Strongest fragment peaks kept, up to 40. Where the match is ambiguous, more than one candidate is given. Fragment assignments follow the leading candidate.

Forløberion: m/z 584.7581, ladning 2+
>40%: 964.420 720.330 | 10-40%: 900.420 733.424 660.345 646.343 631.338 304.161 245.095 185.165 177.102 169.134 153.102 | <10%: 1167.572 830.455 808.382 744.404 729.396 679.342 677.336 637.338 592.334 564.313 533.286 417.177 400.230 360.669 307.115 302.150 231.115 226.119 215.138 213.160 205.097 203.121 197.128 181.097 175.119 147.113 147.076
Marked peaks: 175.12 y_1 +R; 304.16 y_2 +E; 720.33 y_6; 360.67 y_6++; 964.42 y_8 +PM(ox); 205.10 b_2 +GF; 302.15 b_3 +P; 900.42 y_8-CH4SO; 177.10 a_2; 245.10 int PM(ox); 417.18 int PGFD
Top candidate: GFPM(ox)PGFDER
Reliability: 0.99
Molecular formula: C52H73N13O16S
Monoisotopic mass: 1167.5019 Da
Error: -0.2 ppm
Bond coverage: 5 of 9
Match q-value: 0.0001
Protein: Serine hydroxymethyltransferase, mitochondrial (Shmt2, Q9CZN7)
Protein positions: 495-504
Species: Mus musculus
Observed mass: 1167.502 Da
Stretches of unproven order: G1-F2, P5-D8

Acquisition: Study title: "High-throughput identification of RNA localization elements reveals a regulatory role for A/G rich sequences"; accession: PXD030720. Sample: Mus musculus. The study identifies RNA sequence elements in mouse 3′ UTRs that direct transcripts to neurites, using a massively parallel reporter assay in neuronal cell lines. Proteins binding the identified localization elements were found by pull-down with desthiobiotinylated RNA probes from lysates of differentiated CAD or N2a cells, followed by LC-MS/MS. Desthiobiotinylated in vitro transcribed RNA probes on streptavidin beads incubated with differentiated CAD or N2a cell lysate; eluates TCA-precipitated, microwave-assisted trypsin digestion; nanoAcquity UPLC with Q Exactive, HCD; MaxQuant label-free. enzyme=trypsin. The mass spectrometer was Q Exactive HF. Fragment m/z values are singly charged equivalents where a charge could be assigned, and as recorded otherwise.